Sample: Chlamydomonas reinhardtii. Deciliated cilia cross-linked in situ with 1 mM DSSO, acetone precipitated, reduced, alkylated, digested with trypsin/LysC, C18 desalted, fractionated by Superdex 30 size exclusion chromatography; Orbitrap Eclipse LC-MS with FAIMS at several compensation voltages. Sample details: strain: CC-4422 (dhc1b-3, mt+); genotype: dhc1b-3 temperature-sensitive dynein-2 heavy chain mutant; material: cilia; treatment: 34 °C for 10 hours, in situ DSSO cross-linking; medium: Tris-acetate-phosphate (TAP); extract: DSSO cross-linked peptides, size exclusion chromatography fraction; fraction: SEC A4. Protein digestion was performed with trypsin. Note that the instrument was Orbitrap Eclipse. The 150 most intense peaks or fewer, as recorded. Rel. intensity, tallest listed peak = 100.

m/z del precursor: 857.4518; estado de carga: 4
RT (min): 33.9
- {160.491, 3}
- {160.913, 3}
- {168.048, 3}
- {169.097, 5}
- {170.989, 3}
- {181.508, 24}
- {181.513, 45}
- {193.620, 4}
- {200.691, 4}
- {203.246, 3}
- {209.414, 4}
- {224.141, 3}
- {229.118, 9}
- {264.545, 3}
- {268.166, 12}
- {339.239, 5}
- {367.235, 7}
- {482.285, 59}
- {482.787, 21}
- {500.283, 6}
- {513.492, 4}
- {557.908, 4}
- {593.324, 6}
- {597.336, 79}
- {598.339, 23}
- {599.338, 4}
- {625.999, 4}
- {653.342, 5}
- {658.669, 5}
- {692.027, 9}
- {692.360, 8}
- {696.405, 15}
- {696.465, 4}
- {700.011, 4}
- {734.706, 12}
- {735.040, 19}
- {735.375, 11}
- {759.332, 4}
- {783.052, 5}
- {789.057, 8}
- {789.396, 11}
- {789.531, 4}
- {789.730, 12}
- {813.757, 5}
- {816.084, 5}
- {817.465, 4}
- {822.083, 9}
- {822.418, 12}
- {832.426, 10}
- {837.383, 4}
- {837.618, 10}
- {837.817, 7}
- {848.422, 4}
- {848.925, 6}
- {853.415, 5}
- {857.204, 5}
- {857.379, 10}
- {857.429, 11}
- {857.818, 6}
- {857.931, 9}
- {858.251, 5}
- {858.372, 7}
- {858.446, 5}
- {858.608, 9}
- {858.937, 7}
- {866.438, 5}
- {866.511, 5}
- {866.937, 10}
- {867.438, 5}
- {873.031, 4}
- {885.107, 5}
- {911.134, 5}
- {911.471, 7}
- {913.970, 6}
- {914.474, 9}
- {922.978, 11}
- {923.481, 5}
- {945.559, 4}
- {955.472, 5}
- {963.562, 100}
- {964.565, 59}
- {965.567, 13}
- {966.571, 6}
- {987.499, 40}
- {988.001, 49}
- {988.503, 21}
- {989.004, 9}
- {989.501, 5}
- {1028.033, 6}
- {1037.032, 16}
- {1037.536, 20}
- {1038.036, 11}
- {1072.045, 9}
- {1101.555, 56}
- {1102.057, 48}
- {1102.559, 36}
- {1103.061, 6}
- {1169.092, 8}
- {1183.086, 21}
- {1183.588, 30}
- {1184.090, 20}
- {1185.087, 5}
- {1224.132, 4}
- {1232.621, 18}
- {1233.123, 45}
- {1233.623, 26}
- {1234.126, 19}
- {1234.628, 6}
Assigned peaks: 963.562 (y9), 597.336 (y5), 964.565 (y9 13C), 482.285 (y9++), 1101.555 (b20++), 988.001 (b18++ 13C), 1102.057 (b20++ 13C), 1233.123 (b22++ 13C), 987.499 (b18++), 1102.559 (b20++ 13C2), 1183.588 (b21++ 13C), 1233.623 (b22++ 13C2), 598.339 (y5 13C), 1183.086 (b21++), 988.503 (b18++ 13C2), 482.787 (y9++ 13C), 1184.090 (b21++ 13C2), 1037.536 (b19++ 13C), 735.040 (b20+++ 13C), 1234.126 (b22++ 13C3), 1232.621 (b22++), 1037.032 (b19++), 696.405 (y6), 965.567 (y9 13C2), 268.166 (internal-VPA), 822.418 (b22+++ 13C), 734.706 (b20+++), 789.730 (b21+++ 13C2), 922.978 (b17++), 789.396 (b21+++ 13C), 1038.036 (b19++ 13C2), 735.375 (b20+++ 13C2), 866.937 (b16++ 13C), 914.474 (b17-NH3++), 822.083 (b22+++), 229.118 (internal-EV), 989.004 (b18++ 13C3), 789.057 (b21+++), 911.471 (b25+++ 13C), 367.235 (internal-VPAV), 913.970 (b17-H2O++), 1028.033 (b19-H2O++), 1103.061 (b20++ 13C3), 966.571 (y9 13C3), 500.283 (y4), 866.511 (y8), 866.438 (b16++), 867.438 (b16++ 13C2), 169.097 (internal-PA), 923.481 (b17++ 13C), 911.134 (b25+++), 658.669 (b18+++), 599.338 (y5 13C2)
Putative IDs:
- SLEQHLLAHNLSAESTLEVEYVPAVVPPQQK [strong, 90%]
PTMs: none
Formula: C153H244N40O49
Stretches of unproven order: S1-T16, A24-V25, P28-K31